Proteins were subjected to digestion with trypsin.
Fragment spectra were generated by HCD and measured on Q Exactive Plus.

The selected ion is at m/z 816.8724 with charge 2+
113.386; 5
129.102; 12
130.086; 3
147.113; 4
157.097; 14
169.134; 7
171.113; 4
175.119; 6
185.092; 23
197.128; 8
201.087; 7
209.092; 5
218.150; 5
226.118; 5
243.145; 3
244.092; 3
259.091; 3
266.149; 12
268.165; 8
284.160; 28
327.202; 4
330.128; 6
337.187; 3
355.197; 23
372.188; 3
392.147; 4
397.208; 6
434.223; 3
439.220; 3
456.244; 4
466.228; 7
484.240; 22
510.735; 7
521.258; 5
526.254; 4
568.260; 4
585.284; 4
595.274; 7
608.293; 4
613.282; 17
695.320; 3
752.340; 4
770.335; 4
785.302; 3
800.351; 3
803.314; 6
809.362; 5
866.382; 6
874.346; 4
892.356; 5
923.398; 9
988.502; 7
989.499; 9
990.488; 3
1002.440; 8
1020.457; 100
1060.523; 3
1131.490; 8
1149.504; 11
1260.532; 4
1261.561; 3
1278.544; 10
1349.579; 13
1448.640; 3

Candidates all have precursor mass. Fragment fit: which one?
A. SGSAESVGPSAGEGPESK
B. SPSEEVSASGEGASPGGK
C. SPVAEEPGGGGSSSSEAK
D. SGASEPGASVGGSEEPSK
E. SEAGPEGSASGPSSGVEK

SPVAEEPGGGGSSSSEAK (C). The matched b and y ions number 1 for A, 3 for B, 21 for C, 1 for D and 1 for E.

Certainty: near certain
Labelled peaks:
129.102 → y1-H2O
130.086 → y1-NH3
147.113 → y1
157.097 → a2
169.134 → int PV-CO
171.113 → int VA
185.092 → b2
197.128 → int PV
201.087 → int AE
218.150 → y2
259.091 → int EE
266.149 → b3-H2O
268.165 → int PVA
284.160 → b3
327.202 → a4
330.128 → int AEE
337.187 → b4-H2O
355.197 → b4
397.208 → int PVAE
434.223 → y4
456.244 → a5
466.228 → b5-H2O
484.240 → b5
510.735 → y12^2
521.258 → y5
526.254 → int PVAEE
585.284 → a6
595.274 → b6-H2O
608.293 → y6
613.282 → b6
695.320 → y7
752.340 → y8
809.362 → y9
866.382 → y10
923.398 → y11
1002.440 → y12-H2O
1020.457 → y12
1131.490 → y13-H2O
1149.504 → y13
1260.532 → y14-H2O
1278.544 → y14
1349.579 → y15
1448.640 → y16